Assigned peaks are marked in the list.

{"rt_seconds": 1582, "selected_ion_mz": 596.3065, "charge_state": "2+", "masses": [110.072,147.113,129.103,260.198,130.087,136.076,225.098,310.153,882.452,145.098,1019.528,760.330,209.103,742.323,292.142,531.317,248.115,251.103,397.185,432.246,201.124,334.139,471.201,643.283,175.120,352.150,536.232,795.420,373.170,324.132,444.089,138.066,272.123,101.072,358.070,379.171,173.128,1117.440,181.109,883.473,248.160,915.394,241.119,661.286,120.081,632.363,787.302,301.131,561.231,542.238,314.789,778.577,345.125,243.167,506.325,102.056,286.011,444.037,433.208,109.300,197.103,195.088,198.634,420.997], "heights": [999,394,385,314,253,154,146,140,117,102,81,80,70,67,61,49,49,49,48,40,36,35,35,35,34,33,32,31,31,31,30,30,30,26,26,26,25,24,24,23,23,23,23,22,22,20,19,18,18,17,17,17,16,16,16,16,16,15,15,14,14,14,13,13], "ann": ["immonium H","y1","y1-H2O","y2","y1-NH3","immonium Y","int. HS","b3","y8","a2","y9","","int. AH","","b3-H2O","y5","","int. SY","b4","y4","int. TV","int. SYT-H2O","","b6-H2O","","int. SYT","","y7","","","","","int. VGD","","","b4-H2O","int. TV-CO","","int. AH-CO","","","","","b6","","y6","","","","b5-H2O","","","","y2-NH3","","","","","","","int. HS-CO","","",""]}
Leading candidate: TAHSYTVGDLK - secure
Mods: none; Molecular formula: C52H82N14O18; Explained intensity: 82%; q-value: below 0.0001; From protein: Uncharacterized protein (HMPREF9195_00579, A0AA87NTL1); Position in protein: 271-281; Order not shown by the fragments: T1-A2, G8-D9

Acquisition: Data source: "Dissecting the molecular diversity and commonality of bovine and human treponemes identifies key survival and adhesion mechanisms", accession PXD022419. Proteolysis was carried out with trypsin. Tandem mass spectra were obtained on Q Exactive.